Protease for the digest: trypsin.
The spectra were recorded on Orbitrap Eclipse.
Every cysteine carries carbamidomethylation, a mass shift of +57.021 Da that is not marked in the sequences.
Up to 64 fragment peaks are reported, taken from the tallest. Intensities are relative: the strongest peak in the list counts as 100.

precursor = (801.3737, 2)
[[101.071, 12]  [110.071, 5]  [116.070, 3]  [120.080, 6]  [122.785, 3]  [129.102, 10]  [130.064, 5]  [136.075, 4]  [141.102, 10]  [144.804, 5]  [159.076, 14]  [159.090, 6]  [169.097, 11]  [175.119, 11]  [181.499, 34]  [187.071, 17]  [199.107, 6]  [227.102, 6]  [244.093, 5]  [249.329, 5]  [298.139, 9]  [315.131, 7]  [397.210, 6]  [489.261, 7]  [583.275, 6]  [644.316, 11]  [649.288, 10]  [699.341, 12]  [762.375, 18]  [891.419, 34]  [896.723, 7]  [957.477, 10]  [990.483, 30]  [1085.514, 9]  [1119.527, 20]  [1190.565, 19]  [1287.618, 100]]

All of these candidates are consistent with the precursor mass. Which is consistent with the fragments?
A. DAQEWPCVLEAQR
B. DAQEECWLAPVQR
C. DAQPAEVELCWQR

C

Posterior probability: 99%
Matched peaks:
101.071 Imm-Q
141.102 int PA-CO
159.076 a2
159.090 Imm-W
169.097 int PA
175.119 y1
187.071 b2
298.139 int PAE
315.131 b3
397.210 int PAEV
489.261 y3
644.316 y10(2+)
649.288 y4
699.341 y11-H2O(2+)
762.375 y5
891.419 y6
990.483 y7
1119.527 y8
1190.565 y9
1287.618 y10